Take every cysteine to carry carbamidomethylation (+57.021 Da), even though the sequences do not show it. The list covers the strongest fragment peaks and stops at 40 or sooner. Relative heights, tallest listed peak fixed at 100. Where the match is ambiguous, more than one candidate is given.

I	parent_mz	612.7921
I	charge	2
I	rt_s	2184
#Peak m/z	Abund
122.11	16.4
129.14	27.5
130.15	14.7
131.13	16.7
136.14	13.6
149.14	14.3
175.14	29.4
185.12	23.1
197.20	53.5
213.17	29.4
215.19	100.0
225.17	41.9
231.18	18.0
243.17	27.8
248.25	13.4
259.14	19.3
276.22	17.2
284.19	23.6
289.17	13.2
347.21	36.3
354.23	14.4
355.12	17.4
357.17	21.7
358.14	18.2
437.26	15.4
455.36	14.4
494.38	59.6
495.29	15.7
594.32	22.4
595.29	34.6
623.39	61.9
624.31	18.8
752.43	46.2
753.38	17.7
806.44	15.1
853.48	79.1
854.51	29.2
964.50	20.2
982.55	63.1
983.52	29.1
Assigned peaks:
m/z 175.14: y1
m/z 276.22: y2
m/z 347.21: y3
m/z 494.38: y4
m/z 623.39: y5
m/z 752.43: y6
m/z 853.48: y7
m/z 982.55: y8
m/z 243.17: b2
m/z 259.14: y2-NH3
m/z 964.50: y8-H2O
m/z 225.17: b2-H2O
m/z 354.23: b3-H2O
m/z 455.36: b4-H2O
m/z 215.19: a2
m/z 495.29: y4 isotope
m/z 624.31: y5 isotope
m/z 753.38: y6 isotope
m/z 854.51: y7 isotope
m/z 983.52: y8 isotope
What it could be: {"ELETEEFATR": 0.99}
Modifications: none
Calculated mass: 1223.5670 Da
Error: +2.2 ppm
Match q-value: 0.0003
Source protein: Paraflagellar rod protein (Tb03.5L5.480, Q580U4)
Species: Trypanosoma brucei
Neutral mass: 1223.570 Da
Residues whose order the peaks leave open: E1-L2

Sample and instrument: Organism of origin: Trypanosoma brucei. Sample details: strain: procyclic form 29-13; material: mitochondrial extract; extract: streptavidin pulldown of biotinylated proteins; genotype: RESC6-TurboID, RESC14 RNAi. Digestion was done with trypsin. Instrument: Orbitrap Fusion Lumos; fragmentation: HCD. Low-resolution MS/MS; allow 0.5 m/z on fragment masses.